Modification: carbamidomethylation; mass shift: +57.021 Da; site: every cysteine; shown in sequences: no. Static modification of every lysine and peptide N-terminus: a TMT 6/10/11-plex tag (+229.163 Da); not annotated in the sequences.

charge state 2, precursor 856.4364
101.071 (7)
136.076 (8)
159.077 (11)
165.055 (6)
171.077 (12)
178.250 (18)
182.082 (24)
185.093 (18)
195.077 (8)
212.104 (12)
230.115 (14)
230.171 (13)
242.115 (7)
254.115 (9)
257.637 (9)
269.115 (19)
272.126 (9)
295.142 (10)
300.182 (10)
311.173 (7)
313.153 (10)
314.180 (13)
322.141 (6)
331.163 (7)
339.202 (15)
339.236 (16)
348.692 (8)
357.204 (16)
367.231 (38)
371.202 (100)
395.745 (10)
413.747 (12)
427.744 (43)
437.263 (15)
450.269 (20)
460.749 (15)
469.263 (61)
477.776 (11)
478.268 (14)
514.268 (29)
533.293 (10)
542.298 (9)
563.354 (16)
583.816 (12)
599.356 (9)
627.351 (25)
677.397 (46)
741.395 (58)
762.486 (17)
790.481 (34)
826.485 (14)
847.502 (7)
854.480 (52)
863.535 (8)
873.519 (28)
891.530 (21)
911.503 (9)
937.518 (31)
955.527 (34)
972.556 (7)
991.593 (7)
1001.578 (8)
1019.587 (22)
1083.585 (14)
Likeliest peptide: HM[Oxidation]INLTQTTSASY (very strong, 98%)
PTMs: oxidation on M2
Mass error: +7.7 ppm
Matched intensity: 57%
Backbone bonds with an ion: 9 of 12
Protein: Orn/Lys/Arg decarboxylase major region (Dhaf_0181, B8FZG6)
Protein positions: 252-264
Species: Desulfitobacterium hafniense
Termini: one end was not made by the enzyme
Residues the ladder does not order: T8-A11
Assigned peaks: 101.071 is immonium Q, 136.076 is immonium Y, 182.082 is y1, 230.171 is cleaved tag, 269.115 is y2, 313.153 is int. TQT-H2O, 322.141 is y3-H2O, 331.163 is int. TQT, 339.236 is a1, 367.231 is b1, 450.269 is b2-CH4SO, 469.263 is b6-H2O^2+, 478.268 is b6^2+, 514.268 is b2, 533.293 is b7-H2O^2+, 542.298 is b7^2+, 563.354 is b3-CH4SO, 583.816 is b8-H2O^2+, 599.356 is a3, 627.351 is b3, 677.397 is b4-CH4SO, 741.395 is b4, 790.481 is b5-CH4SO, 826.485 is a5, 854.480 is b5, 891.530 is b6-CH4SO, 937.518 is b6-H2O, 955.527 is b6, 1019.587 is b7-CH4SO, 1083.585 is b7

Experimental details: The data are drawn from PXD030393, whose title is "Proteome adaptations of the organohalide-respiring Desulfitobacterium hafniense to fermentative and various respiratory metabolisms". The sample analysed here came from Desulfitobacterium hafniense DCB-2. Conditions of this sample: strain: DCB-2; material: cells; extract: OFF-Gel peptide fraction; fraction: 09. Digestion was done with trypsin. Instrument used: Orbitrap Fusion Lumos. Fragmentation used: HCD.